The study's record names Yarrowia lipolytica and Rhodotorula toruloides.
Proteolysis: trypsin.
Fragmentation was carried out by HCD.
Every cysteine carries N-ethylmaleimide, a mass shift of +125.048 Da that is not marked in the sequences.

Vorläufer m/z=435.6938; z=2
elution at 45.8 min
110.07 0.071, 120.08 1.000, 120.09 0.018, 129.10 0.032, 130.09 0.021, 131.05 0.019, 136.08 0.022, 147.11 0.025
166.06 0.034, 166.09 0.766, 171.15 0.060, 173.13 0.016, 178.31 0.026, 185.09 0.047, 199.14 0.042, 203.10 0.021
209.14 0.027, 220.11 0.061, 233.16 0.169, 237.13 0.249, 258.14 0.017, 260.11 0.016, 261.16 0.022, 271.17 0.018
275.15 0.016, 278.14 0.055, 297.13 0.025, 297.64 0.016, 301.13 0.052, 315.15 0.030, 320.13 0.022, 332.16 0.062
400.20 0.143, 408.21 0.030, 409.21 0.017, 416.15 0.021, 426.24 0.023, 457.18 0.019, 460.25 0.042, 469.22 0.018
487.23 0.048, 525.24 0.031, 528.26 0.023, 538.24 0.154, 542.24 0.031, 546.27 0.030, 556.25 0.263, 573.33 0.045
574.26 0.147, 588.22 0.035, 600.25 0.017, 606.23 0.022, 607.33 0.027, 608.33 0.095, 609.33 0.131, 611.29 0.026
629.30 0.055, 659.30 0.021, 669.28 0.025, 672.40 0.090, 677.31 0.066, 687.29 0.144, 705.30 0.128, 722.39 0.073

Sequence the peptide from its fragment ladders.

The precursor is at m/z 435.6938, its charge is 2+, and its neutral mass is 869.373 Da.

With a proton (1.007) as the starting point, the b ladder from the N-terminus reads:
b2 237.13: +236.12 = tentatively H + V, order unknown
b3 400.20: +163.07 = Y
b4 487.23: +87.03 = S
b5 574.26: +87.03 = S
b6 705.30: +131.04 = M
MH+ minus water minus the last b ion: 147.07 = F

Putting the steps together: (236.12 Da)YSSMF. This is not a full sequence.

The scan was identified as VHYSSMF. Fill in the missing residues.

236.12 = VH (calculated 236.127)
Whole peptide: calculated 869.374 Da, measured 869.373.

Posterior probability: 95%
Ion assignments:
| m/z | ion |
|---|---|
| 120.08 | imm. F |
| 166.09 | y1 |
| 556.25 | b5-H2O |
| 237.13 | b2 |
| 574.26 | b5 |
| 687.29 | b6-H2O |
| 400.20 | b3 |
| 705.30 | b6 |
| 110.07 | imm. H |
| 677.31 | a6 |
| 301.13 | internal HY |
| 487.23 | b4 |
| 546.27 | a5 |
| 209.14 | a2 |
| 297.13 | y2 |
| 136.08 | imm. Y |
| 469.22 | b4-H2O |